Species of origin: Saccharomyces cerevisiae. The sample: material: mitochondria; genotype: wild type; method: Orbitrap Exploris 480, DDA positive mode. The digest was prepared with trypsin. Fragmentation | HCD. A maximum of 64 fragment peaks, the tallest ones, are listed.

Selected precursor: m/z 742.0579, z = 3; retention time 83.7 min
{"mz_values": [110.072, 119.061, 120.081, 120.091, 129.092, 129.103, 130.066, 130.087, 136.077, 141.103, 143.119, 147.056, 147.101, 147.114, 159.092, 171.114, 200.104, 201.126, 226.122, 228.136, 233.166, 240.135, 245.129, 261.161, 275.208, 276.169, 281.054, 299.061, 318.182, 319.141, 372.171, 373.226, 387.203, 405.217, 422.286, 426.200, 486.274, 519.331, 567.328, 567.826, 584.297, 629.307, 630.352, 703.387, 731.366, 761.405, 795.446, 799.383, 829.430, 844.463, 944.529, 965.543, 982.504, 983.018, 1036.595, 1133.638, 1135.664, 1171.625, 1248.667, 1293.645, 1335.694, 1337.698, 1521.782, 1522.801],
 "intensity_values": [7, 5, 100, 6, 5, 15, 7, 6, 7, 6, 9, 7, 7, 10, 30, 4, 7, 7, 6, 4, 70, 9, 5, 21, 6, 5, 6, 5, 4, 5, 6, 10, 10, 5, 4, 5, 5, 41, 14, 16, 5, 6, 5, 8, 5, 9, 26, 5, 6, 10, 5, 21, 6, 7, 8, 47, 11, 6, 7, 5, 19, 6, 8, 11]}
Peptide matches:
#1 FLGSINAWSDPAGIFEPFKK [99%]
Modifications: none | Elemental formula: C107H154N24O28 | Monoisotopic mass: 2223.1364 Da | Mass error: +6.9 ppm | Cleavages seen: 13 of 19 | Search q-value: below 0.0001 | From protein: Leucine--tRNA ligase, mitochondrial (NAM2, P11325) | Protein positions: 574-593 | Taxon: Saccharomyces cerevisiae | Observed mass: 2223.152 Da
Explained peaks: immonium F at 120.081; y1-H2O at 129.103; y1-NH3 at 130.087; LG-CO internal at 143.119; y1 at 147.114; immonium W at 159.092; LG internal at 171.114; SI internal at 201.126; PAG internal at 226.122; IN internal at 228.136; a2 at 233.166; PF internal at 245.129; b2 at 261.161; y2 at 275.208; b3 at 318.182; NAW internal at 372.171; PFK internal at 373.226; b4-H2O at 387.203; b4 at 405.217; PAGIF internal at 486.274; y4 at 519.331; y10^2+ at 567.328; y10^2+ M+1 at 567.826; y5-H2O at 630.352; b7 at 703.387; y13^2+ at 761.405; y6 at 795.446; y8 at 965.543; y18^2+ at 982.504; y9 at 1036.595; y10 at 1133.638; y11 at 1248.667; y12 at 1335.694; y13 at 1521.782